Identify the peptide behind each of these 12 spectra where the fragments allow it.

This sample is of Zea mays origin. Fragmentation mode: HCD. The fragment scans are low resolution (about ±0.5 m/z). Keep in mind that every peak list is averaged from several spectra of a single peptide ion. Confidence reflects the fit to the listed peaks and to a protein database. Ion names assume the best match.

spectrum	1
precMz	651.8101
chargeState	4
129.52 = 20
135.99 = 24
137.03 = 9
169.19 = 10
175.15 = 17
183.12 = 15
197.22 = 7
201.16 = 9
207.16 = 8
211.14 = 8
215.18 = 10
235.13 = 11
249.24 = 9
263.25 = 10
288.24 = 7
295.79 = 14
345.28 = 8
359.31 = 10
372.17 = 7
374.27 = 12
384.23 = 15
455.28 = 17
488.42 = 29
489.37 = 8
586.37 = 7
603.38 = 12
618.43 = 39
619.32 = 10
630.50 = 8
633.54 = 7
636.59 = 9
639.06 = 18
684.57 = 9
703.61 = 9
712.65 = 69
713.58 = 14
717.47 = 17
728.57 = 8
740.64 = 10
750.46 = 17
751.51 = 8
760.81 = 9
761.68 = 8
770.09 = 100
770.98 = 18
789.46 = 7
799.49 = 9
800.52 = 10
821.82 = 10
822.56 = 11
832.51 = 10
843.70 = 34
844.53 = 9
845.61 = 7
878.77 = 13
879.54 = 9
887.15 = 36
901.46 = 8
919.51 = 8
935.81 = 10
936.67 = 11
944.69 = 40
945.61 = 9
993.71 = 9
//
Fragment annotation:
  175.15 y1
  288.24 y2
  359.31 y3
  488.42 y4
  603.38 y5
  750.46 y6
  879.54 y7
  639.06 y10^2+
  712.65 y11^2+
  770.09 y12^2+
  843.70 y13^2+
  887.15 y14^2+
  944.69 y15^2+
  384.23 b3
  455.28 b4
  618.43 b5
  832.51 b7
  919.51 b8
  586.37 y5-NH3
  901.46 b8-H2O
  717.47 b6 or y17^3+
  489.37 y4 13C
  619.32 b5 13C
  751.51 y6 13C
Sequence: VM[Oxidation]HAYVDSFDFQRLEFDEAIR (0.99)
Bonds covered: 16 of 20

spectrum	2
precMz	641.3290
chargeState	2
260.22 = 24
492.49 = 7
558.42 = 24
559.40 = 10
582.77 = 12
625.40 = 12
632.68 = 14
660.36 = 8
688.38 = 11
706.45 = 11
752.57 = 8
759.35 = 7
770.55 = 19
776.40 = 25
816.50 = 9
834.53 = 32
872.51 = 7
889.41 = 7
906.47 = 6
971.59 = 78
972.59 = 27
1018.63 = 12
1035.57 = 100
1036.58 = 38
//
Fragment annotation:
  260.22 y2
  558.42 y5
  834.53 y7
  1035.57 y9
  688.38 y6-NH3
  816.50 y7-H2O
  1018.63 y9-NH3
  582.77 y10-H2O^2+
  706.45 b6-H2O
  632.68 p-H2O^2+
  1036.58 y9 13C
Sequence: VFSNEM[Oxidation]NIAIK (0.90)
Bonds covered: 4 of 10

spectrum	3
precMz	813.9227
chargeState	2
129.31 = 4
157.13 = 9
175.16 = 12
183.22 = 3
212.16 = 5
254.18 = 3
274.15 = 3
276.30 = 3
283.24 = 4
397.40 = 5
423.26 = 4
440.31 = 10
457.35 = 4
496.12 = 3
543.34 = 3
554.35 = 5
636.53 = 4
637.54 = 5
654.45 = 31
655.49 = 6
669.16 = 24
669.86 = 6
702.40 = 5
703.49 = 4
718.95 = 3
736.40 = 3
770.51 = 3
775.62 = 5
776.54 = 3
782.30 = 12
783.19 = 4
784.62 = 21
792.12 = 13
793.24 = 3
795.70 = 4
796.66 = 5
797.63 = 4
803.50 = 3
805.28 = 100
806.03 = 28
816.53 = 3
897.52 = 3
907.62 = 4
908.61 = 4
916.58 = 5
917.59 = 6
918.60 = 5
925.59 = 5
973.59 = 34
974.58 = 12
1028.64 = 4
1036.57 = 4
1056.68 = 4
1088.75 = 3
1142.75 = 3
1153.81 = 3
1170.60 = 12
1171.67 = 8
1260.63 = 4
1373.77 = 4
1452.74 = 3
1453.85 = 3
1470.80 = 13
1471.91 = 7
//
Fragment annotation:
  175.16 y1
  457.35 y4
  702.40 y6
  973.59 y9
  1260.63 y12
  1373.77 y13
  1470.80 y14
  254.18 b2
  654.45 b6
  925.59 b9
  1056.68 b10
  1170.60 b11
  157.13 y1-H2O
  554.35 y5-NH3
  636.53 b6-H2O
  907.62 b9-H2O
  908.61 b9-NH3
  129.31 a1
  1028.64 a10
  440.31 a4 or y4-NH3
  805.28 p-H2O^2+
  655.49 b6 13C
  974.58 y9 13C
  1171.67 b11 13C
  1471.91 y14 13C
Sequence: RPITADSALMNPNAR (0.99)
Bonds covered: 8 of 14

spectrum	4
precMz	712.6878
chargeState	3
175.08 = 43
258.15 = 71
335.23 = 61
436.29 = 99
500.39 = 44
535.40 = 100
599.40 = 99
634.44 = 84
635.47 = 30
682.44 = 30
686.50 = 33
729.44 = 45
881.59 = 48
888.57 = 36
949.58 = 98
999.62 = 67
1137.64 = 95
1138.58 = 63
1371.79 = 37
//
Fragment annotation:
  335.23 y3
  436.29 y4
  535.40 y5
  634.44 y6
  1137.64 y11
  599.40 b5
  999.62 b9
  500.39 b9^2+
  1371.79 b13
  686.50 b13^2+
  635.47 y6 13C
  1138.58 y11 13C
Sequence: RIEAEETGLDAADMVVTSTK (0.90)
Bonds covered: 7 of 19

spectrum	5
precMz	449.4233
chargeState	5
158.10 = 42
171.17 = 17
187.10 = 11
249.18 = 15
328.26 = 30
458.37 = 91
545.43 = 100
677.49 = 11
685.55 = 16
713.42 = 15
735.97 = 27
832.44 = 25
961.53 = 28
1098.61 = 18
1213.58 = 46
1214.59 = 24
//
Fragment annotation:
  458.37 y4
  545.43 y5
  832.44 b7
  961.53 b8
  1098.61 b9
  1213.58 b10
  328.26 y3-NH3
  713.42 y19-H2O^3+
  685.55 b6-H2O
  1214.59 b10 13C
Sequence: SLDHIHEEHDPSAMVSLGLR (0.90)
Bonds covered: 6 of 19

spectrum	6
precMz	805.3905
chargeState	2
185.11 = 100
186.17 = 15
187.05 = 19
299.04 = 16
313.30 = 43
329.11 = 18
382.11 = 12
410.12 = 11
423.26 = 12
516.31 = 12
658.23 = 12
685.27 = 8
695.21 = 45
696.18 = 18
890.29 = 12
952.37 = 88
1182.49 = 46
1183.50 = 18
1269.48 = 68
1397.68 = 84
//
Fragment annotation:
  695.21 y6
  952.37 y9
  1182.49 y11
  1269.48 y12
  1397.68 y14
  658.23 b7
  410.12 b5-H2O
  185.11 a2
  696.18 y6 13C
  1183.50 y11 13C
Sequence: VLGASTEGSLSDMQSK (0.90)
Bonds covered: 5 of 15

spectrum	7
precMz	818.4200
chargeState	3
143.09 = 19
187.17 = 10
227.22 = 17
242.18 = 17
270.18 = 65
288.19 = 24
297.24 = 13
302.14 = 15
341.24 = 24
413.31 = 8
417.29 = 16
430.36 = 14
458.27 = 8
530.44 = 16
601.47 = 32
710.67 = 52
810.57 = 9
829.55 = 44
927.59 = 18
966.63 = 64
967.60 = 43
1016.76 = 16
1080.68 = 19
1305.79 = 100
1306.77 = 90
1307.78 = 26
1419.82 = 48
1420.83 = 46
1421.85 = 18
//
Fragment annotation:
  417.29 y3
  530.44 y4
  601.47 y5
  829.55 y7
  966.63 y8
  1305.79 y11
  1419.82 y12
  710.67 y12^2+
  288.19 b3
  430.36 b5
  270.18 b3-H2O
  341.24 b4-H2O
  413.31 b5-NH3
  967.60 y8 13C
  1306.77 y11 13C
  1420.83 y12 13C
Sequence: STVAATAAM[Oxidation]TINPELHVEALQNR (0.90)
Bonds covered: 9 of 22

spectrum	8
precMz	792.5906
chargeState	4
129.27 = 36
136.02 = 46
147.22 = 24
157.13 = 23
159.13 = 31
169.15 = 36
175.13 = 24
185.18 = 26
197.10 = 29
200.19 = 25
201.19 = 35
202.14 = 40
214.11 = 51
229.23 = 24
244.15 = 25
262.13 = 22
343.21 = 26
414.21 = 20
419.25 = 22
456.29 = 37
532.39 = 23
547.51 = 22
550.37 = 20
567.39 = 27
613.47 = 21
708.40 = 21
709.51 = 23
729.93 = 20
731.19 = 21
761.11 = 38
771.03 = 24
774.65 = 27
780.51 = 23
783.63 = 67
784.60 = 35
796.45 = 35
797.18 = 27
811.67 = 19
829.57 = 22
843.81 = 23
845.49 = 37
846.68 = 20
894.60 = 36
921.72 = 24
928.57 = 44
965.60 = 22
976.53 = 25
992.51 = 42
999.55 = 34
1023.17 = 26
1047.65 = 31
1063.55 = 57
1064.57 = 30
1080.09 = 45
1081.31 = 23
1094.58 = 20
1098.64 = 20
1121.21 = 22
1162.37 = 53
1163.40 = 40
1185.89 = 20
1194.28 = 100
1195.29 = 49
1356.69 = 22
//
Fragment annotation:
  147.22 y1
  262.13 y2
  200.19 y3^2+
  456.29 y4
  731.19 y6
  845.49 y7
  992.51 y8
  1063.55 y9
  532.39 y9^2+
  843.81 y15^2+
  894.60 y16^2+
  1023.17 y18^2+
  214.11 b2
  780.51 b7
  1356.69 b24^2+
  129.27 y1-H2O
  244.15 y2-H2O
  567.39 y5-NH3
  197.10 b2-NH3
  1162.37 b21^2+ or y10
  136.02 immonium Y
  159.13 immonium W
  846.68 y7 13C
  1064.57 y9 13C
Sequence: VNSSNYDPMN[Deamidated]AWTHGAQMVAFNM[Oxidation]QGHDK (0.50); VNSSN[Deamidated]YDPMNAWTHGAQMVAFNM[Oxidation]QGHDK (0.45)

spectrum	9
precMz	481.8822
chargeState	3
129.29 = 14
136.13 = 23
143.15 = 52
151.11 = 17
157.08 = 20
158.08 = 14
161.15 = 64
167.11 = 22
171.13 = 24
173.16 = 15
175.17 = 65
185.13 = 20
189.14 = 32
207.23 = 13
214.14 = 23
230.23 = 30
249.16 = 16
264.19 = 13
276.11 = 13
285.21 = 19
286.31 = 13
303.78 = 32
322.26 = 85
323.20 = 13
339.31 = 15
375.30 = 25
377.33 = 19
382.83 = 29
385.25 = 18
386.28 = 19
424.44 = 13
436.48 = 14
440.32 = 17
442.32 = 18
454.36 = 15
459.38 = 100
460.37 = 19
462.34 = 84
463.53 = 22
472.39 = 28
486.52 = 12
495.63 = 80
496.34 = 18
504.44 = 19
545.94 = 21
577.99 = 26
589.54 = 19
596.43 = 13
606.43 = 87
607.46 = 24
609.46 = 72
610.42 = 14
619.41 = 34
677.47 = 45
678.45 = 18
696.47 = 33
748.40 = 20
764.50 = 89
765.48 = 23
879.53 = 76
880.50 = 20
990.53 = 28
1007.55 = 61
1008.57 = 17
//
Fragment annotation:
  175.17 y1
  322.26 y2
  459.38 y3
  230.23 y3^2+
  606.43 y4
  303.78 y4^2+
  677.47 y5
  339.31 y5^2+
  764.50 y6
  382.83 y6^2+
  879.53 y7
  440.32 y7^2+
  1007.55 y8
  504.44 y8^2+
  577.99 y9^2+
  189.14 b2
  990.53 y8-NH3
  171.13 b2-H2O
  375.30 b7-H2O^2+
  161.15 a2
  460.37 y3 13C
  607.46 y4 13C
  678.45 y5 13C
  765.48 y6 13C
  880.50 y7 13C
  1008.57 y8 13C
Sequence: TSTM[Oxidation]QDSAFHFR (0.99)
Bonds covered: 10 of 11

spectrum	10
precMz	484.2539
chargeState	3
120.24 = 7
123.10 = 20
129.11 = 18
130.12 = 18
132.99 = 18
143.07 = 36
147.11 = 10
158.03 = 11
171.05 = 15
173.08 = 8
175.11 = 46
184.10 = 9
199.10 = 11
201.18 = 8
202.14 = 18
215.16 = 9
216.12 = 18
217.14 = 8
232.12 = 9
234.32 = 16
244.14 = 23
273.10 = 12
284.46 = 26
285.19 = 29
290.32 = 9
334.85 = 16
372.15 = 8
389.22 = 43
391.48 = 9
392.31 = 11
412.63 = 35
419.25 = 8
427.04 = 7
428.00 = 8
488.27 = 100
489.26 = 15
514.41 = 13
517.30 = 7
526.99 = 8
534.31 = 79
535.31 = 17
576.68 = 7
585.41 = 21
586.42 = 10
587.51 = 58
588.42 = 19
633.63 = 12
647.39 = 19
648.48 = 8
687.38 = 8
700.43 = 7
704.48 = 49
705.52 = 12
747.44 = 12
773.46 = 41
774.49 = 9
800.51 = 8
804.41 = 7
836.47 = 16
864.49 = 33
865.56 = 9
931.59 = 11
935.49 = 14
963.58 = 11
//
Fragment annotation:
  175.11 y1
  290.32 y2
  389.22 y3
  488.27 y4
  587.51 y5
  747.44 y6
  804.41 y7
  419.25 b3
  534.31 b4
  647.39 b5
  704.48 b6
  864.49 b7
  963.58 b8
  129.11 a1
  489.26 y4 13C
  535.31 b4 13C
  588.42 y5 13C
  648.48 b5 13C
  705.52 b6 13C
  865.56 b7 13C
Sequence: RYVDLGC[Carbamidomethyl]VVVDR (0.99)
Bonds covered: 9 of 11

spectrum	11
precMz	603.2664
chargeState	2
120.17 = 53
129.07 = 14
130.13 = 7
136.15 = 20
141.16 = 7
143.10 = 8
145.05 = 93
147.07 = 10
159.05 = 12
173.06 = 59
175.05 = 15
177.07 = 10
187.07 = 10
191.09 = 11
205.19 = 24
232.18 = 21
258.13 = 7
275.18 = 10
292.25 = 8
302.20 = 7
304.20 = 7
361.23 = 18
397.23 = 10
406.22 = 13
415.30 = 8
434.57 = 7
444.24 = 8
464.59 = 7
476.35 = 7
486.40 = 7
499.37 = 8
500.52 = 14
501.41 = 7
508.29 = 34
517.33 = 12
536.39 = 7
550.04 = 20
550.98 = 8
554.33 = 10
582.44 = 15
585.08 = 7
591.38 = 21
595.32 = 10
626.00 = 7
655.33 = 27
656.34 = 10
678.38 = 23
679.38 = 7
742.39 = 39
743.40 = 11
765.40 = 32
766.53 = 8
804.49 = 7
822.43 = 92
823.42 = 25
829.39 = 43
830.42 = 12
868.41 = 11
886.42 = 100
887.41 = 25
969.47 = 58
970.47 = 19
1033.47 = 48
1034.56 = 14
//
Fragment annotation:
  175.05 y1
  232.18 y2
  361.23 y3
  508.29 y4
  655.33 y5
  742.39 y6
  829.39 y7
  415.30 y7^2+
  886.42 y8
  1033.47 y9
  517.33 y9^2+
  173.06 b2
  868.41 y8-H2O
  302.20 b3-H2O
  145.05 a2
  292.25 a3
  120.17 immonium F
  656.34 y5 13C
  743.40 y6 13C
  830.42 y7 13C
  887.41 y8 13C
  1034.56 y9 13C
Sequence: TAFGSSFM[Oxidation]EGR (0.99)
Bonds covered: 9 of 10

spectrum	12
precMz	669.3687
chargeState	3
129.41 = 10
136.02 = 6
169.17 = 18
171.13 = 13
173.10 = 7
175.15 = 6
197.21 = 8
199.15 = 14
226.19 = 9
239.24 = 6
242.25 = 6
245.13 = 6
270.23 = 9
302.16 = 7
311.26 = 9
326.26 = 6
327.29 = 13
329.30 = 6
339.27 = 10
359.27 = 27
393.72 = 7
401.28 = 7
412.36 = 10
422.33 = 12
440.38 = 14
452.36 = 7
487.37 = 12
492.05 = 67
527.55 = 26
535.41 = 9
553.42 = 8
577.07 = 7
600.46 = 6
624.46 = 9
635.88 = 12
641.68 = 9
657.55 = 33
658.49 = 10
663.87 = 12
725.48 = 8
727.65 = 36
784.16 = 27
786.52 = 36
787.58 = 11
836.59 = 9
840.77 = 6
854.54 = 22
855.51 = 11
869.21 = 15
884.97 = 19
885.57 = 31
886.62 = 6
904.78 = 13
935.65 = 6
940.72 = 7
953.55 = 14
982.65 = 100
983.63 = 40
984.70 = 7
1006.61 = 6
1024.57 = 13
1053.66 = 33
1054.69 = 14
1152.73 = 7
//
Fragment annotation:
  175.15 y1
  359.27 y3
  487.37 y4
  600.46 y5
  657.55 y6
  329.30 y6^2+
  786.52 y7
  393.72 y7^2+
  885.57 y8
  982.65 y9
  492.05 y9^2+
  1053.66 y10
  527.55 y10^2+
  1152.73 y11
  577.07 y11^2+
  641.68 y12^2+
  727.65 y14^2+
  784.16 y15^2+
  840.77 y16^2+
  869.21 y17^2+
  904.78 y18^2+
  635.88 y19^3+
  199.15 b2
  270.23 b3
  327.29 b4
  440.38 b5
  553.42 b6
  725.48 b8
  854.54 b9
  953.55 b10
  1024.57 b11
  245.13 y2-NH3
  422.33 b5-H2O
  535.41 b6-H2O
  1006.61 b11-H2O
  242.25 a3
  412.36 a5
  658.49 y6 13C
  787.58 y7 13C
  855.51 b9 13C
  886.62 y8 13C
  983.63 y9 13C
  1054.69 y10 13C
Sequence: TPAGLLGDEVAPVEGLKPSR (0.99)
Bonds covered: 17 of 19